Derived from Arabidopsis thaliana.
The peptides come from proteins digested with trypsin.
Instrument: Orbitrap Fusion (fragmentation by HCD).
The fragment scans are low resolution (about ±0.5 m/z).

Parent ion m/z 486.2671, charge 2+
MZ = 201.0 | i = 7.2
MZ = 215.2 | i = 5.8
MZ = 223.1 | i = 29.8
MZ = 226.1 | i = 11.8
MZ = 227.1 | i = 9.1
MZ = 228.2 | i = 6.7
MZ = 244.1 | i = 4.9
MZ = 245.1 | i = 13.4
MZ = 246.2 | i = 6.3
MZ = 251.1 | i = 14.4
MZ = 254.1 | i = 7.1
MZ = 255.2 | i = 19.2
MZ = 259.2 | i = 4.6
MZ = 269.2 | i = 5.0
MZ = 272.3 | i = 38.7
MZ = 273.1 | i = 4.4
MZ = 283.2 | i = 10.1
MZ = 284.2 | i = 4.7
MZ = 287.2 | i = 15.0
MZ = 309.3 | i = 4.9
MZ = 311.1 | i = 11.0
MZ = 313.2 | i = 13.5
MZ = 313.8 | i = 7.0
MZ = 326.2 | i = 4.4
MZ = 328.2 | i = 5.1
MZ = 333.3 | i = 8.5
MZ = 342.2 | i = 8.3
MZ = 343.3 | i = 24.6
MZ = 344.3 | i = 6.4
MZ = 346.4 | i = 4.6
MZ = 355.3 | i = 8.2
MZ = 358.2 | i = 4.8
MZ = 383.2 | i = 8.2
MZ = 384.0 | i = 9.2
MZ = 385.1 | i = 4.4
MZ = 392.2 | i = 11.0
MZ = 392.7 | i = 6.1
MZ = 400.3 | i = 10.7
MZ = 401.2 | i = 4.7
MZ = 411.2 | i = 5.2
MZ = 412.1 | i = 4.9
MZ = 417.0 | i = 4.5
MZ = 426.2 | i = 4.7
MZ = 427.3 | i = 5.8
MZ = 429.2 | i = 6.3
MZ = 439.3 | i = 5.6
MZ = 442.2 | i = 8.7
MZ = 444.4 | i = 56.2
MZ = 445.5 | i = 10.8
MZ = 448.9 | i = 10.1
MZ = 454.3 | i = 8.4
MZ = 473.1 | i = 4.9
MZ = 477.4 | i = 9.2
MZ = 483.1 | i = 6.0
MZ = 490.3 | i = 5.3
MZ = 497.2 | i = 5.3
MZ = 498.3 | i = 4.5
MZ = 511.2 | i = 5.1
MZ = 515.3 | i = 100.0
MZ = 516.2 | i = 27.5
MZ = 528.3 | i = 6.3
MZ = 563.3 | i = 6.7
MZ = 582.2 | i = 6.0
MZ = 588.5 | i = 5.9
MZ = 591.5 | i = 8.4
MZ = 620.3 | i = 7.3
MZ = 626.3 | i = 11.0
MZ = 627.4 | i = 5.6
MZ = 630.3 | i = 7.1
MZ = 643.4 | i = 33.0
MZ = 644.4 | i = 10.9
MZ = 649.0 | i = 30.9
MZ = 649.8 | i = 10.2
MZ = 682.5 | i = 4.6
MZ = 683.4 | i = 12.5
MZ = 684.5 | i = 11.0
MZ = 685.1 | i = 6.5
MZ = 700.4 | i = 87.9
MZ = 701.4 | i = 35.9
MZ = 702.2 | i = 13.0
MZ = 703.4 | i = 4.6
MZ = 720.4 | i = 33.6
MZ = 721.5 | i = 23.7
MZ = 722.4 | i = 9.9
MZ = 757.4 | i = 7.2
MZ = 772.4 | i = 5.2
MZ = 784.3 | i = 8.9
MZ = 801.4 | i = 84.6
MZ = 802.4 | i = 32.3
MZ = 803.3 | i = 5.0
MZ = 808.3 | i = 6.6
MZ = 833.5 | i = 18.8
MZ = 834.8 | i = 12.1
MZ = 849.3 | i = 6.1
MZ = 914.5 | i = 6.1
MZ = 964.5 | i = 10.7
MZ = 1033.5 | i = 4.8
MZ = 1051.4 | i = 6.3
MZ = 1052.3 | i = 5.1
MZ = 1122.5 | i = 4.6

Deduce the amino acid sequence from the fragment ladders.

With m/z 486.2671 and charge 2+, the precursor has a neutral mass of 970.520 Da.

y series, read from the C-terminus, beginning at water plus a proton (19.018):
y 343.3: +324.3 = a stretch of undetermined residues
y 444.4: +101.1 = T
y 515.3: +70.9 = A
y 643.4: +128.1 = K/Q
y 700.4: +57.0 = G
y 801.4: +101.0 = T
y 914.5: +113.1 = L/I
From the last y ion to the intact peptide (MH+): 57.0 = G

These steps get as far as GLTG(K/Q)AT(324.3 Da), leaving the gaps open. L stands for leucine or isoleucine, which have the same mass.

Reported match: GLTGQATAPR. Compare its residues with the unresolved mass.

APR accounts for the 324.3 gap (calc. 324.191).
Peptide mass: 970.520 Da (calculated).

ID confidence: high
Explained peaks:
255.2: y2-NH3 or b3-NH3
272.3: y2 or b3
311.1: b4-H2O
326.2: y3-NH3
343.3: y3
427.3: y4-NH3
439.3: b5-H2O
444.4: y4
445.5: y4 isotope
477.4: parent-H2O++
515.3: y5
516.2: y5 isotope
528.3: b6
643.4: y6
644.4: y6 isotope
683.4: b8-NH3 or y7-NH3
700.4: y7
701.4: y7 isotope
801.4: y8
802.4: y8 isotope
914.5: y9